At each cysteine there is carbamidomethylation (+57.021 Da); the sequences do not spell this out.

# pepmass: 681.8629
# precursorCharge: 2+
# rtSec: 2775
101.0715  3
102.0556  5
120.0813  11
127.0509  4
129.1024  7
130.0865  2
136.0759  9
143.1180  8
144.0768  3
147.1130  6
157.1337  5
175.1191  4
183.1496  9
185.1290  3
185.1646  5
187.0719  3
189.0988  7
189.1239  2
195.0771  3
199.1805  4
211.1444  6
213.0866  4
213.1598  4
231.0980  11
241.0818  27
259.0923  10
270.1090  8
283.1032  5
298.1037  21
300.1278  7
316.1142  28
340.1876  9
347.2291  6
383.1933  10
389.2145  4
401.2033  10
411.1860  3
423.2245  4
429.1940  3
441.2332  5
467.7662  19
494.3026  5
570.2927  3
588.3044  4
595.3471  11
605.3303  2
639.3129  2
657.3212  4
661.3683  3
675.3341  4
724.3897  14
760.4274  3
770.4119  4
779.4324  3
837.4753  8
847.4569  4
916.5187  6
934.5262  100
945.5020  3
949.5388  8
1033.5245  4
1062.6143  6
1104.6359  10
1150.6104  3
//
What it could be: {"EEGLPIETFSLK": "about even, 50%", "EEGLPLETFSLK": "about even, 50%"}
Leucine and isoleucine cannot be told apart here.
Measured neutral mass: 1361.711 Da
Peak annotations (best match):
102.0556 → a1
120.0813 → Imm-F
129.1024 → y1-H2O
130.0865 → y1-NH3
147.1130 → y1
183.1496 → internal LP-CO
187.0719 → internal EG
211.1444 → internal LP
231.0980 → a2
241.0818 → b2-H2O
259.0923 → b2
298.1037 → b3-H2O
316.1142 → b3
340.1876 → internal PIE
347.2291 → y3
401.2033 → a4
411.1860 → b4-H2O
429.1940 → b4
441.2332 → internal PIET
467.7662 → y8^2
494.3026 → y4
588.3044 → internal PIETF
595.3471 → y5
675.3341 → internal PIETFS
724.3897 → y6
837.4753 → y7
916.5187 → y8-H2O
934.5262 → y8
1104.6359 → y10

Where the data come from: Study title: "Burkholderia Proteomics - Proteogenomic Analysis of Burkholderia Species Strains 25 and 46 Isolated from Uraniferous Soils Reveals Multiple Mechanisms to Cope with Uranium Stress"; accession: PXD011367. The sample material stems from Burkholderia sp. H5.7(2011). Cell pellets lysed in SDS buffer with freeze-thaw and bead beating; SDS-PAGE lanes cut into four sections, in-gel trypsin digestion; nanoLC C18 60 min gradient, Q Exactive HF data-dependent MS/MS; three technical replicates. The sample: strain: SRS-46; genome: SAMN08567954; material: cells; treatment: untreated (no uranium); dose: 0 µM uranium; time: 1 day; medium: 4 M medium with 0.04% yeast extract. For digestion, trypsin was used.